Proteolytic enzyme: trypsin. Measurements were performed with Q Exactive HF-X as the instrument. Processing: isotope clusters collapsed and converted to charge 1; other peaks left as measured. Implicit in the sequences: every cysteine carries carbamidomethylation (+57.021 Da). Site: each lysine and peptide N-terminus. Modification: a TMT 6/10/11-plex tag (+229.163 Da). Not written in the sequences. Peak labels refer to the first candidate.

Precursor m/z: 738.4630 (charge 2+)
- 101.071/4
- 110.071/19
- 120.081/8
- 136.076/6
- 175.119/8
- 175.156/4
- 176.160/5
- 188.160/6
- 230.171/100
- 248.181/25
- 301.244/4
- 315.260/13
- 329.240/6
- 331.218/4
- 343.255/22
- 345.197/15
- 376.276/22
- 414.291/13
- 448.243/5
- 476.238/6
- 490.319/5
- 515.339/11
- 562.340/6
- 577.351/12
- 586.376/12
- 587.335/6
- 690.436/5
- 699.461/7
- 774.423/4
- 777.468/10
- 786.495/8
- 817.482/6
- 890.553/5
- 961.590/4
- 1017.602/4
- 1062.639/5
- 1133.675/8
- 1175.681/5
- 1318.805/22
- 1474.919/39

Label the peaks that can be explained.
- 376.276: y1
- 490.319: y2
- 577.351: y3
- 690.436: y4
- 777.468: y5
- 890.553: y6
- 961.590: y7
- 1062.639: y8
- 1133.675: y9
- 343.255: b1
- 414.291: b2
- 515.339: b3
- 586.376: b4
- 699.461: b5
- 786.495: b6
- 315.260: a1
- 230.171: whole tag

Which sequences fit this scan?
1. LATALSLSNK (near certain)